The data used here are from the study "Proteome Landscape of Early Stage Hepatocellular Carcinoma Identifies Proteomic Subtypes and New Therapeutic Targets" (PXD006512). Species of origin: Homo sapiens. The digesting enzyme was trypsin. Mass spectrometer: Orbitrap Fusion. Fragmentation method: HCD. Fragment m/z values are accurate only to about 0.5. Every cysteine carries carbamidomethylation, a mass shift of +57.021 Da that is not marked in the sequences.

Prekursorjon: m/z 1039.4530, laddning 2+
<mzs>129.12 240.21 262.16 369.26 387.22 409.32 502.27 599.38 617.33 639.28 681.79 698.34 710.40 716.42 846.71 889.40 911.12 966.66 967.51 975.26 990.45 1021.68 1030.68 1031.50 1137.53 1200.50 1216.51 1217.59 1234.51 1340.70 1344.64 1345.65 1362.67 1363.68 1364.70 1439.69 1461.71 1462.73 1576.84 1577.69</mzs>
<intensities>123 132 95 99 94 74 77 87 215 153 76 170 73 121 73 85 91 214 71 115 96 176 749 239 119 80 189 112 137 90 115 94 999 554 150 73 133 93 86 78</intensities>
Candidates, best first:
#1 EKEDDVPQFTSAGENFDK with a sodium ion in place of a proton (+21.982 Da) (unlocalised), 0.90
Protein match: Cytosol aminopeptidase (LAP3, P28838); Residues: 44-61; Species: Homo sapiens
Identified fragments:
- 129.12: y1-H2O
- 240.21: b2-H2O
- 262.16: y2
- 369.26: b3-H2O
- 387.22: b3
- 409.32: y3
- 502.27: b4
- 599.38: b5-H2O
- 617.33: b5
- 681.79: y12^2
- 698.34: b6-H2O
- 716.42: b6
- 846.71: y15^2
- 889.40: y8
- 911.12: y16^2
- 975.26: y17^2
- 990.45: y9
- 1030.68: prec-H2O^2
- 1137.53: y10
- 1344.64: y12-H2O
- 1362.67: y12
- 1363.68: y12+i
- 1461.71: y13
- 1462.73: y13+i
- 1576.84: y14
- 1577.69: y14+i